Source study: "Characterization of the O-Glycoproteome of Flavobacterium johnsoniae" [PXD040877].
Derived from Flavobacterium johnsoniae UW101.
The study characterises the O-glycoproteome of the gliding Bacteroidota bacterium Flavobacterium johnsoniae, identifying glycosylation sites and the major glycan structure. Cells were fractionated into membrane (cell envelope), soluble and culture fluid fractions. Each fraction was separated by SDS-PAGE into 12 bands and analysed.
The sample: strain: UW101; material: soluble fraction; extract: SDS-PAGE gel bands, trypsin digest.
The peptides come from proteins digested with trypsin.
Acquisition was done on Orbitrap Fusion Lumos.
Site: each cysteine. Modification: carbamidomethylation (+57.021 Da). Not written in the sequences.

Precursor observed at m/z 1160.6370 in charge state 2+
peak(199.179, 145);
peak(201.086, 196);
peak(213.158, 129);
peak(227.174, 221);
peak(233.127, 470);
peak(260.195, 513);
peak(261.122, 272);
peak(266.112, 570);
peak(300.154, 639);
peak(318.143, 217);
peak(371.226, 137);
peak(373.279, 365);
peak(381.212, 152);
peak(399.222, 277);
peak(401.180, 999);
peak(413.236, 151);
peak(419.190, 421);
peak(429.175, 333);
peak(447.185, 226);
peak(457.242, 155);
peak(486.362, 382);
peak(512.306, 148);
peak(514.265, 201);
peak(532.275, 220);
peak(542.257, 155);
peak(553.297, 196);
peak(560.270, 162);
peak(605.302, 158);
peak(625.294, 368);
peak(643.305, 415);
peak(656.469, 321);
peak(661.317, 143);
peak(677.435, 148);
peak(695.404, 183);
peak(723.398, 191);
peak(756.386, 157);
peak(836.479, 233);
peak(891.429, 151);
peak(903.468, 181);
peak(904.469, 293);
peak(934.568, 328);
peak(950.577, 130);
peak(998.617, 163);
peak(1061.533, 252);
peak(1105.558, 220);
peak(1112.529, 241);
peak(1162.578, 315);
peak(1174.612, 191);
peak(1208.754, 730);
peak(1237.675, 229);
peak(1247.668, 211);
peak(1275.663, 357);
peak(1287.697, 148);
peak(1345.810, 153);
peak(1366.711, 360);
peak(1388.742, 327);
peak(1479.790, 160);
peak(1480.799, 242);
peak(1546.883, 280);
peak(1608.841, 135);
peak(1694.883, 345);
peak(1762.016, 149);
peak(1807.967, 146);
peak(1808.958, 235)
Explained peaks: y2 +LK at 260.195, y3 +L at 373.279, y4 +L at 486.362, y6 +GI at 656.469, y10 at 998.617, y12 +PL at 1208.754, y13 +H at 1345.810, y15 +SN at 1546.883, b4 at 447.185, b5 +I at 560.270, b6 +T at 661.317, b10 at 1112.529, b11++ +P at 605.302, b3-H2O at 266.112, b4-H2O at 429.175, b5-H2O at 542.257, b6-H2O at 643.305, b7-H2O at 756.386, a4 at 419.190, a5 at 532.275, internal-GPY at 318.143, internal-PLGGID at 553.297
Sequence: EGPYITISNHPLGGIDGILLLK
Confidence: high, 99%
Next best: none
Chemical formula: C107H174N26O31
Cleavages seen: 12 of 21
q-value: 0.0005
Protein: Phospholipid/glycerol acyltransferase (Fjoh_0833, A5FLQ1)
Protein's organism: Flavobacterium johnsoniae
Probable co-eluting peptide: EAVVLLSQIESTDKELYLLR (2+, m/z 1160.14): b2 at 201.086, b3 at 300.154, b4 at 399.222, b5 at 512.306, y5 at 677.435, y7 at 934.568, y10 at 1237.675, y11 at 1366.711, y12 at 1479.790, y14 at 1694.883, y15 at 1807.967